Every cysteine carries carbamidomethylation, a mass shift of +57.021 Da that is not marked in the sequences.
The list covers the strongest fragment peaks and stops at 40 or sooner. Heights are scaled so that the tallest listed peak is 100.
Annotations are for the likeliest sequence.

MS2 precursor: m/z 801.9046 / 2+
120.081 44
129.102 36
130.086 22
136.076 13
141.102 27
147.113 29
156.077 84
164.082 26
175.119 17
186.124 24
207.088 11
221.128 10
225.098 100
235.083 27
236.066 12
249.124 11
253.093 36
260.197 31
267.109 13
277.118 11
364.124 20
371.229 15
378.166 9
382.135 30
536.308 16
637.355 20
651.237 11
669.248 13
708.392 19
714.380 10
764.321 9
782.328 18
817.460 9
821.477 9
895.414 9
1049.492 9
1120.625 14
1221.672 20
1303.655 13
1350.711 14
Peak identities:
- y1 +K, 147.113
- y2 +L, 260.197
- y4 +FE, 536.308
- y5 +T, 637.355
- y6 +A, 708.392
- y7 +L, 821.477
- y10 +GEL, 1120.625
- y11 +T, 1221.672
- y12 +E, 1350.711
- b2 +N[Deamidated]H, 253.093
- b3 +E, 382.135
- b6 +TGE, 669.248
- b7 +L, 782.328
- b8 +L, 895.414
- y1-H2O, 129.102
- y1-NH3, 130.086
- y3-H2O, 371.229
- b2-H2O, 235.083
- b2-NH3, 236.066
- b3-H2O, 364.124
- b6-H2O, 651.237
- b7-H2O, 764.321
- b10-H2O, 1049.492
- a2, 225.098
- internal-TF-CO, 221.128
- internal-TF, 249.124
- internal-HE, 267.109
- internal-FE, 277.118
- internal-TFE, 378.166
- immonium F, 120.081
Match: N[Deamidated]HETGELLATFELK [near certain]
PTMs: deamidation on N1 | Elemental formula: C71H111N17O25 | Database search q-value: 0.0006 | Protein: Aconitate hydratase B (acnB, P36683) | Location: 318-331 | Protein's organism: Escherichia coli | Precursor neutral mass: 1601.795 Da | Residues the ladder does not order: N1-H2, G5-E6, F11-E12

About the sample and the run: Biological source: Escherichia coli. Enzyme: trypsin. Fragmentation was carried out by HCD, with Q Exactive as the instrument.